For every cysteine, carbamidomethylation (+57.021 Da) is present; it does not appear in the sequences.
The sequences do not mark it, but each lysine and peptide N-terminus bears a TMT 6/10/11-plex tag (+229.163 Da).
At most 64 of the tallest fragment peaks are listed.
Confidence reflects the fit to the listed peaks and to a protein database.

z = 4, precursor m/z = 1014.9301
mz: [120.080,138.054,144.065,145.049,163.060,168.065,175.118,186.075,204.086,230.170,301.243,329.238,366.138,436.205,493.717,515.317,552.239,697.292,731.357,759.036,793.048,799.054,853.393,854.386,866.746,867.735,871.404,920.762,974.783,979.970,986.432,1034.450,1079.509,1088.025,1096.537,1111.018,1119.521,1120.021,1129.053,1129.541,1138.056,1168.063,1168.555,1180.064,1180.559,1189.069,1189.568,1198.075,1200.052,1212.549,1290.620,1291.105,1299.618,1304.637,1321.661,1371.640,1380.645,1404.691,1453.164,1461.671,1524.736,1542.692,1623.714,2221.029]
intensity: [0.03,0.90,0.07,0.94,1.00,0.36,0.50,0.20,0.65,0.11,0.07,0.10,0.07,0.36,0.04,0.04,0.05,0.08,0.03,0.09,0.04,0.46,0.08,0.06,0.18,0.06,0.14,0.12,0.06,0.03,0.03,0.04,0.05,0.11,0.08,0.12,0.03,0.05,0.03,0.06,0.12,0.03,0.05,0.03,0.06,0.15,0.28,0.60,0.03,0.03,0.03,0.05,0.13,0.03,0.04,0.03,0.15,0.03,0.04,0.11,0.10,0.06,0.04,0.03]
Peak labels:
ion	m/z
immonium F	120.080
ox HexNAc fragment	138.054
ox HexNAc fragment	144.065
ox HexNAc-2H2O	168.065
y1	175.118
ox HexNAc-H2O	186.075
ox HexNAc	204.086
whole tag	230.170
a1	301.243
b1	329.238
ox HexHexNAc	366.138
y6++	436.205
y7++	493.717
b2	515.317
y4	552.239
Y0+++	731.357
Y1+++	799.054
y6-H2O	853.393
Y2+++	866.746
y6	871.404
Y3+++	920.762
Y4+++	974.783
y7	986.432
Y0++	1096.537
Y1++	1198.075
Y2++	1299.618
b9-NH3	1304.637
b9	1321.661
Y3++	1380.645
Y4++	1461.671
Y5++	1542.692
Leading candidate: VWN[+1864.6342]STFIEDYRDFDR
Probability: 0.90
Chemical formula: C167[13C]4H259N26[15N]O85
Monoisotopic mass: 4055.6879 Da
Precursor error: +0.8 ppm
Measured neutral mass: 4055.691 Da
Order taken from the database: N3-E8, Y10-R11, D12-D14

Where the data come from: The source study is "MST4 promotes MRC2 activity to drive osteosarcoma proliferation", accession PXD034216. Sample source (organism): Homo sapiens. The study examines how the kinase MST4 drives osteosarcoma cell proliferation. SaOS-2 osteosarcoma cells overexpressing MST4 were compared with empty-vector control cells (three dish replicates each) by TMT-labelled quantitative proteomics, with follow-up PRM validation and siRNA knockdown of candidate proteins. Recorded for this sample: strain: SaOS-2; material: osteosarcoma cells; tmt mix: MST4 overexpression and empty vector control, three replicates each. Proteins were subjected to digestion with trypsin. Tandem mass spectra were obtained on Orbitrap Fusion by means of HCD fragmentation.